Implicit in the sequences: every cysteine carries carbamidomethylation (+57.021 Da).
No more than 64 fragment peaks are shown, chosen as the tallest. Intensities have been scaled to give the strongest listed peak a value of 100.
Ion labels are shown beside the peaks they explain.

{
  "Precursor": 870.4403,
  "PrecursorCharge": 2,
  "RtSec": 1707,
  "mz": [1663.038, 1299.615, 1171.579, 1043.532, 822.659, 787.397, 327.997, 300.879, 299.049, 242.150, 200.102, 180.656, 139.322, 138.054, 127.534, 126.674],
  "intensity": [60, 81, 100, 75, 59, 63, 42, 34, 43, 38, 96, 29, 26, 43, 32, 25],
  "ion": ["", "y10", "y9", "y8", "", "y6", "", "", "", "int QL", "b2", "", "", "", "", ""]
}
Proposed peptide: AQLQQQQQNQEQIR (fairly confident)
Calculated monoisotopic mass: 1738.8711 Da; Mass error: -2.9 ppm; Intensity explained: 53%; Cleavages seen: 5 of 13; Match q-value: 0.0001; Source protein: cAMP-dependent protein kinase (MEDL_6156, A0A8S3Q8I4); Location: 16-29; Measured neutral mass: 1738.866 Da

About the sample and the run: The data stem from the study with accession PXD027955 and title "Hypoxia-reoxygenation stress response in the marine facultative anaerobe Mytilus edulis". The biological material was derived from Mytilus edulis. Experimental condition: material: digestive gland mitochondria; extract: phosphoprotein enrichment; treatment: hypoxia-reoxygenation (10 min anoxia, 15 min reoxygenation). The digest was prepared with trypsin. Instrument = Q Exactive.